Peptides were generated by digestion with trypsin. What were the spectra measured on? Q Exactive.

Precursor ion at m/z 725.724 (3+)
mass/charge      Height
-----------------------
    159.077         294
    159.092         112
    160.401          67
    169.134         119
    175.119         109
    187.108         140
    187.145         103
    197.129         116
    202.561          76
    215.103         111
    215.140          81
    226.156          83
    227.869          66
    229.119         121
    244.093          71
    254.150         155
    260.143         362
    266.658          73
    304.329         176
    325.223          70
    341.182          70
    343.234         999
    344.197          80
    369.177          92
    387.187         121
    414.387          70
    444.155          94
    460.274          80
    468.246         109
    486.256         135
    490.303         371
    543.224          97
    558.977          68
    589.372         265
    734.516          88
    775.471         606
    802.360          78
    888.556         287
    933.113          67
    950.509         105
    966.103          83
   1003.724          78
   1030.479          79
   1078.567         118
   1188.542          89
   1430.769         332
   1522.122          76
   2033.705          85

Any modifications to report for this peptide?
Yes, it bears carbamidomethylation on C9.

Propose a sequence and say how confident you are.
  GTLDVMKPC[+57.0215]ADVLSVVFPVK (secure)

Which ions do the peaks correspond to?
159.077 b2, 169.134 int PV-CO, 187.108 int SV, 187.145 int TL-CO, 197.129 int PV, 215.103 int DV, 215.140 int TL, 226.156 int KP, 229.119 int LD, 254.150 b3-H2O, 260.143 int MK, 325.223 y3-H2O, 343.234 y3, 344.197 int VFP, 369.177 b4-H2O, 387.187 b4, 444.155 int PC[+57.0215]AD, 468.246 b5-H2O, 486.256 b5, 490.303 y4, 543.224 int PC[+57.0215]ADV, 589.372 y5, 775.471 y7, 888.556 y8, 1188.542 b11, 1430.769 y13

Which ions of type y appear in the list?
y3, y4, y5, y7, y8 and y13.

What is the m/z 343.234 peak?
Peak at m/z 343.234, assigned y3: the last 3 residues (PVK), charge 1+.

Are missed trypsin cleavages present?
No.